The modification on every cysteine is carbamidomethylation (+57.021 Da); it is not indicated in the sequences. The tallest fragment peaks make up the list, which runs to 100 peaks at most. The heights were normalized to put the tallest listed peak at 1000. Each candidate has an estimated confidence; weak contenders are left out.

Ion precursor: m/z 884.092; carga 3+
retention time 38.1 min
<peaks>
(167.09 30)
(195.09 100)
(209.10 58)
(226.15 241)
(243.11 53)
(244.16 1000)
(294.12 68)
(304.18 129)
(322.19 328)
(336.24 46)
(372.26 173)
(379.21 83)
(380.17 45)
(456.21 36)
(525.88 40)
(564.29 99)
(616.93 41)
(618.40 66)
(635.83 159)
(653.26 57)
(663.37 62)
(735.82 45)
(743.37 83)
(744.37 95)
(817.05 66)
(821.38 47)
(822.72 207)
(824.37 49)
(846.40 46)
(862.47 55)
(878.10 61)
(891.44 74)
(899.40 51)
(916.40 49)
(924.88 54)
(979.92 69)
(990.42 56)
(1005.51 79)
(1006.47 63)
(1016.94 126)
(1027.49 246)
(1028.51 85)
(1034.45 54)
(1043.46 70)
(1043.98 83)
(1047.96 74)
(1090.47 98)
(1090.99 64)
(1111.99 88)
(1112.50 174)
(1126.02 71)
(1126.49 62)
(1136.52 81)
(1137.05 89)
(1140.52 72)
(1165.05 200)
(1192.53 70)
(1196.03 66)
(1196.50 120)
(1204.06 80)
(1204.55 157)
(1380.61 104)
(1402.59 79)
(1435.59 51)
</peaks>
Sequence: LAHGGQVNLDMEDHRDEDFVKPK
Certainty: 99%
Calculated mass: 2649.2605 Da; Bond coverage: 13 of 22; Precursor neutral mass: 2649.254 Da; Residues the ladder does not order: G5-Q6, N8-D10, M11-D13, H14-D16, E17-D18, P22-K23
Identified fragments: 244.16 y2+ | 372.26 y3+ | 618.40 y5+ | 862.47 y7+ | 635.83 y10++ | 1043.98 y17++ | 1136.52 y19++ | 1165.05 y20++ | 822.72 y21+++ | 846.40 y22+++ | 322.19 b3+ | 379.21 b4+ | 564.29 b6+ | 663.37 b7+ | 1005.51 b10+ | 1380.61 b13+ | 1016.94 b18++ | 1090.47 b19++ | 1204.06 b21++ | 226.15 y2-H2O+ | 304.18 b3-H2O+ | 878.10 precursor-H2O+++ | 167.09 int HG-CO | 195.09 int HG | 209.10 int AH | 243.11 int GGQ | 380.17 int HGGQ | 1204.55 b21++ 13C

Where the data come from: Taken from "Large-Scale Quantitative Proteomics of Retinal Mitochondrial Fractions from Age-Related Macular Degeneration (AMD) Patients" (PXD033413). This sample is of Homo sapiens origin. Recorded for this sample: material: retinal pigment epithelium, organelle-enriched fraction; clinical group: no AMD (Minnesota Grading System stage 1). Digestion enzyme: trypsin. MS/MS acquired on Orbitrap Fusion Lumos.